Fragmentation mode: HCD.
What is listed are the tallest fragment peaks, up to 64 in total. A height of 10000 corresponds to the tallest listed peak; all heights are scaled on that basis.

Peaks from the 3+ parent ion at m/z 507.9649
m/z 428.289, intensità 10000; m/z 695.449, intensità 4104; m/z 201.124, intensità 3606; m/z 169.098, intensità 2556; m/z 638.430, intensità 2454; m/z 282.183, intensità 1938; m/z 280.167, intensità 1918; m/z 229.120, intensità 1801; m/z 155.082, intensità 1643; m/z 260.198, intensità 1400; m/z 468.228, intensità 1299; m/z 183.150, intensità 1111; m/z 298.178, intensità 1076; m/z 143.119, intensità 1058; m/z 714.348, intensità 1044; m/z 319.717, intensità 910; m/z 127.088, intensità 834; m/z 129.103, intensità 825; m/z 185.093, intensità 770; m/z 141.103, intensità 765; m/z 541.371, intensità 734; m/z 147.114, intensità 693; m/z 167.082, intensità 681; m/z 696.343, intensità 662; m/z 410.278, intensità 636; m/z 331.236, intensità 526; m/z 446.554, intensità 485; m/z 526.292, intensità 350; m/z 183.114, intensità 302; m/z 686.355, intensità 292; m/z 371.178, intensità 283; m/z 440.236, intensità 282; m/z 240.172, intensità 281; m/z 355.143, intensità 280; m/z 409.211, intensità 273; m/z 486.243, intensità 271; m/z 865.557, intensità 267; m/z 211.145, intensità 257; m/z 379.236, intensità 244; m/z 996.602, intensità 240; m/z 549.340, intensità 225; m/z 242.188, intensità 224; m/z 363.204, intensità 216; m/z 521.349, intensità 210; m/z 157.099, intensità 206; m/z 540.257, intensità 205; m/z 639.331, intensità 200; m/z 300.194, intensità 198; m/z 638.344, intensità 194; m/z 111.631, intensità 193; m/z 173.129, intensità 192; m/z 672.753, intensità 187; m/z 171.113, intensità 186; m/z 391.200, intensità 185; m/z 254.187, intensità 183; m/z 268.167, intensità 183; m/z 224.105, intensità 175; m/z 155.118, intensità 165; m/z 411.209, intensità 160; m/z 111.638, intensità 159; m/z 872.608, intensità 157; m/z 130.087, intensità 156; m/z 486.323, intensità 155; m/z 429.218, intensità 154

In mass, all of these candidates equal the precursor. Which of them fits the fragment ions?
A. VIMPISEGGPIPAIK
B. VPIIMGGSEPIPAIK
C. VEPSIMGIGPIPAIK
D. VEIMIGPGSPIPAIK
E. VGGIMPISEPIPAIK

VEPSIMGIGPIPAIK, candidate C. Matching the b and y ions to the spectrum gives 8 for A, 7 for B, 13 for C, 8 for D and 8 for E.

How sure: confident, 99%
Annotation:
127.09 int(GP-CO)
129.10 y1-H2O
130.09 y1-NH3
141.10 int(PA-CO)
143.12 int(GI-CO)
147.11 y1
155.08 int(GP)
157.10 int(PS-CO)
167.08 int(PS-H2O)
169.10 int(PA)
171.11 int(GI)
183.15 int(PI-CO)
185.09 int(PS)
201.12 a2
211.15 int(PI)
229.12 b2
242.19 y2-H2O
260.20 y2
268.17 int(IGP)
282.18 int(IPA)
298.18 a3
319.72 y6 2+
331.24 y3
379.24 int(PIPA)
410.28 y4-H2O
428.29 y4
429.22 int(PSIM)
486.24 int(PSIMG)
526.29 b5
541.37 y5
638.43 y6
686.36 a7
695.45 y7
696.34 b7-H2O
714.35 b7
865.56 y9
996.60 y10